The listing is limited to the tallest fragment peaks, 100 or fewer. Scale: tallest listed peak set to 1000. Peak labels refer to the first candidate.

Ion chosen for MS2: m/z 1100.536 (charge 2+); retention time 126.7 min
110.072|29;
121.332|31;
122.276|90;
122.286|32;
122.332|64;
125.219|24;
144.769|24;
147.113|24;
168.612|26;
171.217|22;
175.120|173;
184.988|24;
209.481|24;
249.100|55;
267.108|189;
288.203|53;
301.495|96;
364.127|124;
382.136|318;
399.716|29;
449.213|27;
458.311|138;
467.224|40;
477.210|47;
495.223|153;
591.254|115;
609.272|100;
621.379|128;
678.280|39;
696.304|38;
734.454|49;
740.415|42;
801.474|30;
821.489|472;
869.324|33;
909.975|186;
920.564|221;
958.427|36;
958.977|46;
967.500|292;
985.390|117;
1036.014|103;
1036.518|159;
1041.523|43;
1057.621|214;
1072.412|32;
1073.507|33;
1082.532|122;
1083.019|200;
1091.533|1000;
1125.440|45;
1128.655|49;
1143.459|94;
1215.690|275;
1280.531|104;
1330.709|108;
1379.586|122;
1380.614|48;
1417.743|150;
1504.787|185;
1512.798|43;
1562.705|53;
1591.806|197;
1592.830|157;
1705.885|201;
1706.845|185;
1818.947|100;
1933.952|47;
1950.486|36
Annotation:
y1: 175.120
y2: 288.203
y4: 458.311
y5: 621.379
y6: 734.454
y7: 821.489
y8: 920.564
y9: 1057.621
y10: 1128.655
y11: 1215.690
y12: 1330.709
y13: 1417.743
y14: 1504.787
y15: 1591.806
y17: 1818.947
y17 2+: 909.975
y18: 1933.952
y18 2+: 967.500
y19 2+: 1036.014
b2: 267.108
b3: 382.136
b4: 495.223
b5: 609.272
b6: 696.304
b9: 985.390
b10: 1072.412
b11: 1143.459
b12: 1280.531
b13: 1379.586
y18-NH3 2+: 958.977
b2-H2O: 249.100
b3-H2O: 364.127
b4-H2O: 477.210
b5-H2O: 591.254
b6-H2O: 678.280
b11-H2O: 1125.440
a4: 467.224
precursor-H2O 2+: 1091.533
H immonium: 110.072
y19 2+ iso1: 1036.518
Ranking:
* EHDLNSSSDSAHVSLYGLLR, probability 99%
Modifications: none | Molecular formula: C93H146N28O34 | Calculated monoisotopic mass: 2199.0556 Da | Share of listed intensity explained: 77% | Backbone bonds with an ion: 18 of 19 | Species: Gallus gallus | Measured neutral mass: 2199.057 Da | Order not shown by the fragments: G17-L18

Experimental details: Conditions of this sample: organism: Gallus gallus; fraction: high-pH fraction 7. The protease here was trypsin. Fragmentation: HCD; instrument: Q Exactive.